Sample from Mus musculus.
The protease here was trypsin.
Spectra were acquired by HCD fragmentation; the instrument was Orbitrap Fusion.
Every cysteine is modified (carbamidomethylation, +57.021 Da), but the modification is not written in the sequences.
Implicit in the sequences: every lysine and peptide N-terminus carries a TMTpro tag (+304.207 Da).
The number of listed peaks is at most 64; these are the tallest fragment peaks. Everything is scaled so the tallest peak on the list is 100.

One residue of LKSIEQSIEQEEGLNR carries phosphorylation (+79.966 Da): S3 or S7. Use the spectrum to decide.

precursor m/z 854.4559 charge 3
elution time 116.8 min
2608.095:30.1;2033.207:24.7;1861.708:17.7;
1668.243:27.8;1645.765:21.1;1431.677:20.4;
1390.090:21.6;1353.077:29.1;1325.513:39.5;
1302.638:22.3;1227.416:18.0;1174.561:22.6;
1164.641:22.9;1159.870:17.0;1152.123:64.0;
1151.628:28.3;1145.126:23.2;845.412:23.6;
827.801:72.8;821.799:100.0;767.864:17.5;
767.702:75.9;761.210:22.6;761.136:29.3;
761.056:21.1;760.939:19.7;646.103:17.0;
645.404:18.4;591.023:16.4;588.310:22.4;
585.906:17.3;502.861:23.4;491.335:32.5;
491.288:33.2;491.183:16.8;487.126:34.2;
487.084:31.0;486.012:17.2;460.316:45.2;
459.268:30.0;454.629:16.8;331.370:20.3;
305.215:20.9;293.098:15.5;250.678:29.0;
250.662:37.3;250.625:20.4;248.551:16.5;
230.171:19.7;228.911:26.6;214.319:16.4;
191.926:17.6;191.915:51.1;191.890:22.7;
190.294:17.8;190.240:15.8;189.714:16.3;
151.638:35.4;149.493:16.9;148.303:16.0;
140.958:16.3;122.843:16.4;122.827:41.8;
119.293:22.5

The modification lies on S3, hence LKS[Phospho]IEQSIEQEEGLNR. Evidence: y10 at 1174.561, y11 at 1302.638 and y12 at 1431.677. Fits S3. Does not fit S7.

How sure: high
Ion assignments: y4 459.27; y5 588.31; y7 845.41; y10 1174.56; y11 1302.64; y12 1431.68; b3-H3PO4++ 460.32; b6-H3PO4++ 645.40; b15-H3PO4++ 1145.13; prec-H3PO4+++ 821.80; whole tag 305.22